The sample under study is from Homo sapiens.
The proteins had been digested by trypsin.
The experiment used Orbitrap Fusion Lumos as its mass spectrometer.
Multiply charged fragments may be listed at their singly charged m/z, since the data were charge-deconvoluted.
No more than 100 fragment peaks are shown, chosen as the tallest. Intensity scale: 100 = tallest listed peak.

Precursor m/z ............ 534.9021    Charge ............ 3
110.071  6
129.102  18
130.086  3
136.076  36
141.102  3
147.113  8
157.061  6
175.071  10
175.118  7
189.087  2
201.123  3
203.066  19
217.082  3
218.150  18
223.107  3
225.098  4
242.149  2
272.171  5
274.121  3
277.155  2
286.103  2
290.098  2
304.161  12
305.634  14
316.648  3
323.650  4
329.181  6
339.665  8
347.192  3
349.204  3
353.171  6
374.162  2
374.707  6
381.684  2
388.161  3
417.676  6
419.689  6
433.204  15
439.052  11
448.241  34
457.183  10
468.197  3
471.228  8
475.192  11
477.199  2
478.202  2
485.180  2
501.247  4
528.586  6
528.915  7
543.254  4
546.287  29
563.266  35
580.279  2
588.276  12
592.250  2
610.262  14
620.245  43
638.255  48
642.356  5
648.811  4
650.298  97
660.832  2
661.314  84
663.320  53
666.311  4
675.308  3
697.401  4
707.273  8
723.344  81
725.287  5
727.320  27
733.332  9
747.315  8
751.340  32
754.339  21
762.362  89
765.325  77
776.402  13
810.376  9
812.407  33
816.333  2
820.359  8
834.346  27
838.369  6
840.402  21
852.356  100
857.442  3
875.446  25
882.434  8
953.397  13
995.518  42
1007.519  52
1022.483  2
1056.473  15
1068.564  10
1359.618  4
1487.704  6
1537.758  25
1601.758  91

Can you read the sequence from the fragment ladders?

The precursor ion (m/z 534.9021, charge 3+) has a neutral mass of 1601.684 Da.

The y ions, taken from the C-terminus, build up from water plus a proton (19.018):
y1 147.113: +128.095 = K
y2 218.150: +71.037 = A
y3 347.192: +129.042 = E
y4 448.241: +101.049 = T
y5 563.266: +115.025 = D
y6 650.298: +87.032 = S
y7 765.325: +115.027 = D
y8 852.356: +87.031 = S
Subtract the last y ion from the whole peptide (MH+): 750.34 = a stretch of undetermined residues

b ladder as read from the N-terminus, with a proton (1.007) as the base:
b? 388.161: +387.154 = a stretch of undetermined residues
b? 475.192: +87.031 = S
b? 638.255: +163.063 = Y
b? 751.340: +113.085 = L/I
b? 838.369: +87.029 = S
b? 953.397: +115.028 = D

The steps fix [387.154]SYLSDSDTEAK, where a mass stands for residues that they leave open. Each L may be isoleucine.

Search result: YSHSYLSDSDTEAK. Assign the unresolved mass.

YSH accounts for the 387.154 gap (calc. 387.154).
Total: 1601.685 Da calculated, 1601.684 Da from the precursor.

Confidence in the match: 99%
Fragment ions:
ion	m/z
imm(H)	110.071
y_1-H2O	129.102
y_1-NH3	130.086
imm(Y)	136.076
y_1	147.113
y_2-NH3	201.123
y_2	218.150
a_2	223.107
internal-SDS	290.098
y_6-H2O^2	316.648
y_3-H2O	329.181
y_3	347.192
y_7-H2O^2	374.162
b_3	388.161
y_8-H2O^2	417.676
b_7^2	419.689
y_4	448.241
b_4-H2O	457.183
b_8-H2O^2	468.197
b_4	475.192
b_8^2	477.199
internal-HSYL	501.247
y_5	563.266
a_5	610.262
b_5-H2O	620.245
b_5	638.255
y_6	650.298
a_6	723.344
b_6-H2O	733.332
y_7-H2O	747.315
b_6	751.340
y_7	765.325
a_7	810.376
b_7-H2O	820.359
y_8-H2O	834.346
b_7	838.369
y_8	852.356
b_8	953.397